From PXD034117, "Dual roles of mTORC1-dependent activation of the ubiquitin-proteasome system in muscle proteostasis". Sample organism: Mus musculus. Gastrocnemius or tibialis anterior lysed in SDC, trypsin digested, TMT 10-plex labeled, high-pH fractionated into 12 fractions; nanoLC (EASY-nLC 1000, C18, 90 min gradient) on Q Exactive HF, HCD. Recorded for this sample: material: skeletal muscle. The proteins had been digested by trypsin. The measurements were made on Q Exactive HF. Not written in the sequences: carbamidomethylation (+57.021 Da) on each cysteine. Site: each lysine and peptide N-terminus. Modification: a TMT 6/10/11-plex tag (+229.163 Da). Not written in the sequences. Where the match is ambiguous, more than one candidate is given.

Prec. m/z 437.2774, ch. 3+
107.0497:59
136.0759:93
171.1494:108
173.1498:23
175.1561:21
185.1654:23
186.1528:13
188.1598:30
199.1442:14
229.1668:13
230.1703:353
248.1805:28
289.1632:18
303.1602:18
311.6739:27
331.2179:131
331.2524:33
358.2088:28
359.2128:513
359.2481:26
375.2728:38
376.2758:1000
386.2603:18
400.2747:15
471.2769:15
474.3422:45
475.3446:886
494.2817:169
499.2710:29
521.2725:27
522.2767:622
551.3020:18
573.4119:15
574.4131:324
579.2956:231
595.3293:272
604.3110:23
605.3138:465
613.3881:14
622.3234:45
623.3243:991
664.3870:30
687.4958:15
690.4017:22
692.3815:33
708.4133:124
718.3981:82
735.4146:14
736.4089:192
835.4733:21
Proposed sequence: EYTIVVK
Certainty: 50%
Next best: EYTLVVK (50%)
Leucine and isoleucine cannot be told apart here.
Neutral mass: 1308.810 Da
Ions assigned for the leading candidate: 136.0759: imm(Y), 171.1494: internal VV-CO, 199.1442: internal VV, 230.1703: intact tag, 331.2179: a1, 359.2128: b1, 359.2481: y1-NH3, 376.2758: y1, 386.2603: y5-NH3 2+, 475.3446: y2, 494.2817: a2, 522.2767: b2, 574.4131: y3, 595.3293: a3, 605.3138: b3-H2O, 623.3243: b3, 687.4958: y4, 708.4133: a4, 718.3981: b4-H2O, 736.4089: b4, 835.4733: b5